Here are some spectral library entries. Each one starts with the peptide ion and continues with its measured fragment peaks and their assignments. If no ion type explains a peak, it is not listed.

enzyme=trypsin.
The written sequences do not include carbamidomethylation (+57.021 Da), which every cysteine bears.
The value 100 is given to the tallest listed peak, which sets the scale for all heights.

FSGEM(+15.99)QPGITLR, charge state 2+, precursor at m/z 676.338
120.081: 16 (immonium F);
159.076: 1 (internal GE-CO);
175.119: 10 (y1+);
187.071: 4 (internal GE);
207.112: 12 (a2+);
217.097: 2 (b2-H2O+);
235.107: 5 (b2+);
259.074: 3 (internal EM(+15.99)-H2O);
274.102: 5 (internal SGE);
274.118: 6 (b3-H2O+);
276.101: 8 (internal M(+15.99)Q);
277.085: 4 (internal EM(+15.99));
288.202: 4 (y2+);
292.129: 2 (b3+);
316.095: 3 (internal GEM(+15.99)-H2O);
334.106: 6 (internal GEM(+15.99));
389.250: 18 (y3+);
393.176: 3 (a4+);
403.161: 2 (b4-H2O+);
421.137: 4 (internal SGEM(+15.99));
421.170: 4 (b4+);
466.254: 3 (y8++);
502.333: 2 (y4+);
504.209: 3 (b5-CH4SO+);
550.194: 2 (b5-H2O+);
559.354: 7 (y5+);
568.206: 3 (b5+);
632.268: 3 (b6-CH4SO+);
644.335: 2 (precursor-CH4SO++);
656.407: 100 (y6+);
696.265: 2 (b6+);
766.455: 2 (y7-H2O+);
767.439: 8 (y7-NH3+);
784.465: 19 (y7+);
867.504: 11 (y8-CH4SO+);
931.500: 10 (y8+);
996.544: 2 (y9-CH4SO+);
1053.568: 7 (y10-CH4SO+);
1060.543: 2 (y9+);
1117.566: 8 (y10+);
1140.595: 3 (y11-CH4SO+);
1204.598: 3 (y11+)
ID confidence: 99%

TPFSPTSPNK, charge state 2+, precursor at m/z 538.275
120.081: 43 (immonium F);
129.102: 52 (y1-H2O+);
130.086: 31 (y1-NH3+);
147.113: 30 (y1+);
171.113: 57 (a2+);
185.092: 7 (internal SP);
199.107: 41 (b2+);
207.113: 11 (internal FS-CO);
212.103: 16 (internal PN);
217.133: 35 (internal PF-CO);
235.107: 6 (internal FS);
245.128: 25 (internal PF);
261.156: 15 (y2+);
322.174: 16 (y6++);
328.165: 13 (b3-H2O+);
332.160: 22 (internal PFS);
341.181: 15 (y3-NH3+);
346.176: 19 (b3+);
356.685: 12 (y7-H2O++);
358.208: 70 (y3+);
433.208: 17 (b4+);
445.239: 19 (y4+);
478.746: 5 (y9-H2O++);
487.750: 44 (y9++);
546.288: 5 (y5+);
643.340: 91 (y6+);
712.360: 6 (y7-H2O+);
730.372: 100 (y7+);
877.441: 75 (y8+);
974.493: 7 (y9+)
ID confidence: 99%

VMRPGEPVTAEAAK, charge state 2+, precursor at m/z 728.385
102.055: 6 (immonium E);
129.102: 65 (y1-H2O+);
130.086: 53 (y1-NH3+);
147.113: 95 (y1+);
173.092: 9 (internal TA);
200.139: 22 (y2-H2O+);
201.087: 22 (internal AE);
203.121: 8 (a2+);
218.150: 83 (y2+);
272.124: 7 (internal AEA);
289.187: 73 (y3+);
302.135: 12 (internal TAE);
373.172: 8 (internal TAEA);
381.176: 7 (internal PGEP);
384.198: 7 (b7++);
387.217: 52 (b3+);
418.229: 27 (y4+);
475.250: 20 (b9-H2O++);
484.255: 27 (b9++);
489.266: 9 (y5+);
498.255: 7 (internal PVTAE);
510.767: 52 (b10-H2O++);
519.772: 41 (b10++);
584.296: 46 (b11++);
590.314: 20 (y6+);
613.329: 7 (y12++);
619.815: 22 (b12++);
670.332: 55 (b6+);
719.377: 22 (precursor-H2O++);
786.436: 28 (y8+);
838.460: 9 (a8+);
866.456: 59 (b8+);
967.502: 25 (b9+);
1010.542: 8 (a10+);
1038.540: 38 (b10+);
1069.553: 50 (y11+);
1139.593: 27 (a11+);
1167.582: 100 (b11+);
1210.624: 30 (a12+);
1238.621: 60 (b12+);
1281.660: 42 (a13+);
1309.655: 85 (b13+)
ID confidence: 99%

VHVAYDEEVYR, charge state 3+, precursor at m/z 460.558
102.055: 22 (immonium E);
110.072: 38 (immonium H);
136.076: 58 (immonium Y);
158.092: 15 (y1-NH3+);
175.119: 100 (y1+);
237.134: 22 (b2+);
336.203: 19 (b3+);
338.182: 27 (y2+);
407.239: 14 (b4+);
437.250: 22 (y3+);
566.293: 19 (y4+);
695.332: 9 (y5+)
ID confidence: 99%